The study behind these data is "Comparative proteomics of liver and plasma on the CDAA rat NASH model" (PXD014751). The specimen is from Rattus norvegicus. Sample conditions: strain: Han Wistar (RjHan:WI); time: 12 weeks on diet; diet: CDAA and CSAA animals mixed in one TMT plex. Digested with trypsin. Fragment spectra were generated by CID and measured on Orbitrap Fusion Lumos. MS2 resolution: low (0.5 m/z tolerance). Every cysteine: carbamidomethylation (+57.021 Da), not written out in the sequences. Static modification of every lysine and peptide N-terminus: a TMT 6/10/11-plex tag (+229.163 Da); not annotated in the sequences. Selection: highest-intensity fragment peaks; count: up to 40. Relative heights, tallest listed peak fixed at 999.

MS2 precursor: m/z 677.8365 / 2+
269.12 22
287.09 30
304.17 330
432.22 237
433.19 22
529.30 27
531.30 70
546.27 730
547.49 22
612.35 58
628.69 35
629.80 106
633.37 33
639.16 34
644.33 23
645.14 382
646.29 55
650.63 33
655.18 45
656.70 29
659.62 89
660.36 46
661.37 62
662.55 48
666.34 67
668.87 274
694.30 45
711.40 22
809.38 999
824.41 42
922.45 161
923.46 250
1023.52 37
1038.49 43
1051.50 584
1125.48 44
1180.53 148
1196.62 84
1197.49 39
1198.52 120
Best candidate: SDVYDIEER
ID confidence: very high, 99%
Mods: only the fixed ones | Elemental formula: C55[13C]4H92N13[15N]O22 | Share of listed intensity explained: 76% | Backbone bonds with an ion: 8 of 8 | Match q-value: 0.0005 | Precursor neutral mass: 1353.658 Da | Termini: one end was not made by the enzyme | Order not shown by the fragments: none
Fragment assignments: 287.09 -> y2-NH3, 304.17 -> y2, 432.22 -> b2, 433.19 -> y3, 529.30 -> y4-NH3, 531.30 -> b3, 546.27 -> y4, 644.33 -> y5-NH3, 661.37 -> y5, 666.34 -> a4, 668.87 -> parent-H2O++, 694.30 -> b4, 809.38 -> b5, 824.41 -> y6, 922.45 -> b6, 923.46 -> y7, 1023.52 -> a7, 1038.49 -> y8, 1051.50 -> b7, 1180.53 -> b8